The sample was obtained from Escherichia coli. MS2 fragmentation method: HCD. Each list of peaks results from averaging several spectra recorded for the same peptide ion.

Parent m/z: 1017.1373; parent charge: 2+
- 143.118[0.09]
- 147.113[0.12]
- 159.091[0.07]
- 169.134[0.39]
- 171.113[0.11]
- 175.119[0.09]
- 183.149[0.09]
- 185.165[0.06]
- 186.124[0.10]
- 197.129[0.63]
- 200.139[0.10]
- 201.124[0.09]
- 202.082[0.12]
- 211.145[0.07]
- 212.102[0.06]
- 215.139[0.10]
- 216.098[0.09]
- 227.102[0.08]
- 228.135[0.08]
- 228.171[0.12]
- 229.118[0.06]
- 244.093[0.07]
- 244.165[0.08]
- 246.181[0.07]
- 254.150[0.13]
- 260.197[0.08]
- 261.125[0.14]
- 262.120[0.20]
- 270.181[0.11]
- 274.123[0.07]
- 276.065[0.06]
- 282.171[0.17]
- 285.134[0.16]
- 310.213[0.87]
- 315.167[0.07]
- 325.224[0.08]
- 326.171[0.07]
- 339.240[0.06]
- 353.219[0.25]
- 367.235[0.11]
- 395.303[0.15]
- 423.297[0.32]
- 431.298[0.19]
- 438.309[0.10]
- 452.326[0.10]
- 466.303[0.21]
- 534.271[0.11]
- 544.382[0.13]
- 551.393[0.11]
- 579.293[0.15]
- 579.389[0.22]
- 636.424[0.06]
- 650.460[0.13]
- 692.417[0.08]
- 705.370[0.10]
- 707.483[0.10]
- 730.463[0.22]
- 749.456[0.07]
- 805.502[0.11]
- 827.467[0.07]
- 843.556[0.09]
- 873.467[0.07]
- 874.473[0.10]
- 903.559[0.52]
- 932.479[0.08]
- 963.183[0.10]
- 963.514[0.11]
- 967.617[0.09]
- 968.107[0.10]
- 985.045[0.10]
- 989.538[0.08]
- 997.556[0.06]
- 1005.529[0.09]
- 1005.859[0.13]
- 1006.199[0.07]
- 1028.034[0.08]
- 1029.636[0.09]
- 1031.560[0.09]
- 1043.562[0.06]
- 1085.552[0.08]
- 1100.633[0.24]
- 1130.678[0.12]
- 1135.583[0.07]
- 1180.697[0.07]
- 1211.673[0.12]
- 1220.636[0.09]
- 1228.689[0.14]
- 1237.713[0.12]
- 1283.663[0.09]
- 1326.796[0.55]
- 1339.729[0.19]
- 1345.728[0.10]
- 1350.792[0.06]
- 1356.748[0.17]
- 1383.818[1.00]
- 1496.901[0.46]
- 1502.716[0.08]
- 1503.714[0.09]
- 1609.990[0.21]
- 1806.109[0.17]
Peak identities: 147.113 (y1 +K), 246.181 (y2 +V), 431.298 (y4 +GK), 544.382 (y5 +L), 730.463 (y6 +W), 843.556 (y7 +L), 1029.636 (y8 +W), 1130.678 (y9 +T), 1326.796 (y11 +PV), 1383.818 (y12 +G), 692.417 (y12++), 1496.901 (y13 +L), 1609.990 (y14 +L), 805.502 (y14++), 1806.109 (y16 +PV), 903.559 (y16++), 967.617 (y17++ +K), 228.171 (b2 +VK), 325.224 (b3 +P), 650.460 (b6 +VLL), 707.483 (b7 +G), 211.145 (b2-NH3), 254.150 (int GPV), 310.213 (int PVL), 367.235 (int LGPV), 423.297 (int PVLL), 438.309 (int KPVL), 159.091 (immonium W), 968.107 (y17++ 13C)
Top hit: VKPVLLGPVTWLWLGKVK
Reliability: almost certain, 99%
PTMs: none
Bond coverage: 15 of 17
Source protein: 5-methyltetrahydropteroyltriglutamate--homocysteine methyltransferase (metE, P25665)
Residues: 157-174
Protein's organism: Escherichia coli